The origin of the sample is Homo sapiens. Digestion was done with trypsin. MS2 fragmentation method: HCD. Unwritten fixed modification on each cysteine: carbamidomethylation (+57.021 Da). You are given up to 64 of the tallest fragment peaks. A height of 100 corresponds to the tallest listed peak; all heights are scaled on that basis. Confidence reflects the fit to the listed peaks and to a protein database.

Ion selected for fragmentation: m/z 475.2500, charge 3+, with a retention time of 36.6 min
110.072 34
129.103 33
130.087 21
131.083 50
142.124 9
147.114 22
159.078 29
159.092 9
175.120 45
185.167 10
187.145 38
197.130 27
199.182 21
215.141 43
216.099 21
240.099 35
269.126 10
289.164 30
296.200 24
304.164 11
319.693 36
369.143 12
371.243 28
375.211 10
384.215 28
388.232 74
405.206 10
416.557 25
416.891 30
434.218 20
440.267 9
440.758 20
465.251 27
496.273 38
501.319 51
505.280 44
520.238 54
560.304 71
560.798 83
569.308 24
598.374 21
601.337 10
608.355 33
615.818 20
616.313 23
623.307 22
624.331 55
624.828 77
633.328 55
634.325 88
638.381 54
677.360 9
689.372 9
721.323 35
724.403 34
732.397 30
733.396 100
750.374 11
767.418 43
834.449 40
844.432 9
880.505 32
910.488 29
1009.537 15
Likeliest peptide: ASQQEIQ(deam)HIVNR - high, 99%
Mods: deamidation on Q7
Calculated mass: 1422.7215 Da
Precursor mass error: +4.7 ppm
Intensity explained: 47%
From protein: CCR4-NOT transcription complex subunit 1 (CNOT1, A5YKK6)
Location: 27-38
Organism: Homo sapiens
Residues whose order the peaks leave open: A1-S2
Matched peaks:
ion	m/z
Imm-H	110.072
a2	131.083
b2	159.078
y1	175.120
internal SQ	216.099
b3-H2O	269.126
y2	289.164
y5²⁺	319.693
y6²⁺	384.215
y3	388.232
y7²⁺	440.758
y8-H2O²⁺	496.273
y4	501.319
y8²⁺	505.280
y9-H2O²⁺	560.304
y9-NH3²⁺	560.798
y9²⁺	569.308
b11-H2O²⁺	616.313
y10-H2O²⁺	624.331
y10-NH3²⁺	624.828
y5	638.381
y6	767.418
y7	880.505